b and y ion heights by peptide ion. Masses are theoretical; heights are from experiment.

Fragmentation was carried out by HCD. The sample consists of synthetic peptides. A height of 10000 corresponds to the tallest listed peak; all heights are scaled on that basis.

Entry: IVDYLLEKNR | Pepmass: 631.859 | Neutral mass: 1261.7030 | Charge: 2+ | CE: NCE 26
175.119 (310) [y1]
213.160 (3171) [b2]
289.162 (1030) [y2]
328.187 (3164) [b3]
417.257 (2083) [y3]
468.269 (3845) [y7^2]
491.250 (1904) [b4]
525.783 (7261) [y8^2]
546.299 (3708) [y4]
575.317 (4116) [y9^2]
604.334 (1635) [b5]
659.383 (6997) [y5]
717.418 (351) [b6]
772.468 (3882) [y6]
935.531 (2313) [y7]
1050.558 (10000) [y8]
1149.626 (881) [y9]

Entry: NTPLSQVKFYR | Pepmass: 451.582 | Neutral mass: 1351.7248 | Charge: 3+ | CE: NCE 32
175.119 (2400) [y1]
216.098 (5132) [b2]
243.129 (218) [y3^2]
307.176 (525) [y4^2]
338.182 (1527) [y2]
356.711 (288) [y5^2]
420.740 (681) [y6^2]
426.235 (1669) [b4]
464.256 (10000) [y7^2]
485.251 (7070) [y3]
508.282 (113) [b9^2]
520.798 (8677) [y8^2]
569.324 (9941) [y9^2]
613.346 (7119) [y4]
619.848 (256) [y10^2]
712.414 (4453) [y5]
840.473 (2406) [y6]
927.505 (9634) [y7]
1040.589 (2412) [y8]

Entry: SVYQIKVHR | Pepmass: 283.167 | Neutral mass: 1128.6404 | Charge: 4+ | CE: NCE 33
175.119 (10000) [y1]
270.174 (1757) [y4^2]
312.178 (7529) [y2]
411.246 (8315) [y3]
539.341 (8179) [y4]
652.425 (2866) [y5]

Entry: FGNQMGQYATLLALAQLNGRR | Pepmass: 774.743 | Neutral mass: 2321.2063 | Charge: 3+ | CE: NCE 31
175.119 (550) [y1]
205.097 (681) [b2]
319.140 (1104) [b3]
447.199 (983) [b4]
499.796 (179) [y9^2]
556.338 (208) [y10^2]
578.239 (352) [b5]
612.880 (259) [y11^2]
663.404 (673) [y12^2]
698.923 (1666) [y13^2]
780.454 (2686) [y14^2]
844.484 (1302) [y15^2]
872.995 (10000) [y16^2]
938.515 (5479) [y17^2]
1002.544 (1290) [y18^2]
1059.565 (467) [y19^2]
1088.076 (568) [y20^2]

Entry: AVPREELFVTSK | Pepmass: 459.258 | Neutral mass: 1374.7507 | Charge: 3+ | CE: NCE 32
147.113 (1350) [y1]
171.113 (1812) [b2]
234.145 (2336) [y2]
291.168 (222) [y5^2]
335.193 (2551) [y3]
434.261 (1014) [y4]
554.803 (81) [y9^2]
581.329 (850) [y5]
603.330 (10000) [y10^2]
652.864 (69) [y11^2]
682.352 (219) [b6]
694.413 (88) [y6]
795.436 (84) [b7]
952.499 (84) [y8]

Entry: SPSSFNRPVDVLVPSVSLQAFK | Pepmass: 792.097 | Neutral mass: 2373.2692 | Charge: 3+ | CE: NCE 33
147.113 (421) [y1]
183.113 (41) [y3^2]
185.092 (2294) [b2]
247.142 (68) [y4^2]
272.124 (479) [b3]
294.181 (589) [y2]
359.156 (205) [b4]
365.218 (636) [y3]
388.688 (171) [b7^2]
437.214 (113) [b8^2]
486.749 (258) [b9^2]
488.777 (4866) [y9^2]
493.277 (1002) [y4]
506.225 (75) [b5]
538.311 (275) [y10^2]
544.262 (6509) [b10^2]
593.796 (5278) [b11^2]
606.361 (585) [y5]
620.267 (61) [b6]
650.338 (1235) [b12^2]
693.393 (1750) [y6]
699.872 (207) [b13^2]
776.369 (522) [b7]
791.915 (116) [b15^2]
792.461 (1552) [y7]
879.493 (1899) [y8]
935.033 (114) [y17^2]
941.507 (139) [b18^2]
972.490 (272) [b9]
976.546 (10000) [y9]
1008.568 (124) [y18^2]
1052.083 (145) [y19^2]
1075.615 (926) [y10]
1087.517 (2283) [b10]
1095.599 (377) [y20^2]
1186.585 (2430) [b11]
1287.767 (73) [y12]
1299.669 (2242) [b12]
1398.738 (1525) [b13]